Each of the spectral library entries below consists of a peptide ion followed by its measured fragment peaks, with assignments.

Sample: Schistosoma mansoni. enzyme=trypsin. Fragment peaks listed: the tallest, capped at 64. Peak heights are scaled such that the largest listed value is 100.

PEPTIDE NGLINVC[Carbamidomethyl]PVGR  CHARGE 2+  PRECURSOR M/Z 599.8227
1) 84.045/3
2) 84.082/5
3) 86.097/72 "imm L/I"
4) 88.040/4
5) 104.053/10
6) 110.072/4
7) 120.081/4
8) 130.087/2
9) 136.076/5
10) 143.118/2
11) 144.077/7 "a2+"
12) 147.113/3
13) 172.072/31 "b2+"
14) 175.119/7 "y1+"
15) 186.124/4
16) 187.090/6
17) 198.058/31
18) 199.181/11 "int LI-CO"
19) 204.134/4
20) 215.085/5
21) 215.140/2
22) 226.119/6
23) 227.176/5 "int LI"
24) 228.135/5 "int IN"
25) 232.141/5 "y2+"
26) 233.132/2
27) 241.082/2
28) 257.161/9 "a3+"
29) 257.197/8
30) 262.057/3
31) 267.146/3 "b3-H2O+"
32) 268.130/7 "b3-NH3+"
33) 279.083/11
34) 285.156/48 "b3+"
35) 291.167/5
36) 356.109/3
37) 357.162/2 "int VC[Carbamidomethyl]P"
38) 359.175/6
39) 374.121/2
40) 378.199/10
41) 392.167/8
42) 400.528/2
43) 400.558/2
44) 411.234/6 "y4-NH3+"
45) 428.262/23 "y4+"
46) 449.236/10 "y8-NH3++"
47) 478.232/2
48) 562.323/3
49) 571.268/5 "y5-NH3+"
50) 588.293/47 "y5+"
51) 676.366/11
52) 687.362/30 "y6+"
53) 757.432/2
54) 784.375/5 "y7-NH3+"
55) 801.404/100 "y7+"
56) 807.403/20
57) 812.380/2
58) 897.460/2 "y8-NH3+"
59) 914.489/94 "y8+"
60) 920.488/24
61) 925.457/6
62) 1024.501/2
63) 1045.052/2
64) 1094.590/2
Confidence: 0.99

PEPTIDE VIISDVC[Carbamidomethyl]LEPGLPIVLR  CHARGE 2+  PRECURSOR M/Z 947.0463
1) 130.086/2
2) 136.076/2
3) 147.113/3
4) 175.119/4 "y1+"
5) 185.165/14 "a2+"
6) 201.124/1 "int IS"
7) 211.144/2 "int LP"
8) 213.160/15 "b2+"
9) 227.176/1 "int II"
10) 246.127/1
11) 258.108/1
12) 260.106/1 "int VC[Carbamidomethyl]"
13) 260.197/4
14) 298.140/2 "int ISD-H2O"
15) 302.135/3 "int SDV"
16) 303.525/1
17) 316.151/4 "int ISD"
18) 326.244/2 "b3+"
19) 379.197/1
20) 387.224/2
21) 387.271/2 "y3+"
22) 395.265/1 "b4-H2O+"
23) 400.842/2
24) 401.204/4
25) 403.166/3 "int C[Carbamidomethyl]LE"
26) 415.220/2 "int ISDV"
27) 422.205/1
28) 440.216/2
29) 510.294/2 "b5-H2O+"
30) 514.288/4
31) 528.303/5 "b5+"
32) 575.252/1
33) 580.379/1 "y5-NH3+"
34) 597.407/15 "y5+"
35) 604.297/1
36) 615.315/1
37) 627.373/2 "b6+"
38) 674.319/1
39) 688.332/1
40) 704.291/1
41) 805.384/4
42) 817.393/1
43) 864.567/100 "y8+"
44) 885.859/1
45) 890.468/1
46) 918.469/4
47) 975.597/3 "y9-H2O+"
48) 976.570/7
49) 993.610/23 "y9+"
50) 1059.184/1
51) 1089.643/1
52) 1106.691/18 "y10+"
53) 1128.604/2
54) 1189.248/1
55) 1266.722/39 "y11+"
56) 1362.738/8
57) 1365.786/12 "y12+"
58) 1480.810/8 "y13+"
59) 1567.846/17 "y14+"
60) 1576.828/1
61) 1603.466/4
62) 1634.844/1
63) 1680.910/3
64) 1895.478/2
Confidence: 0.99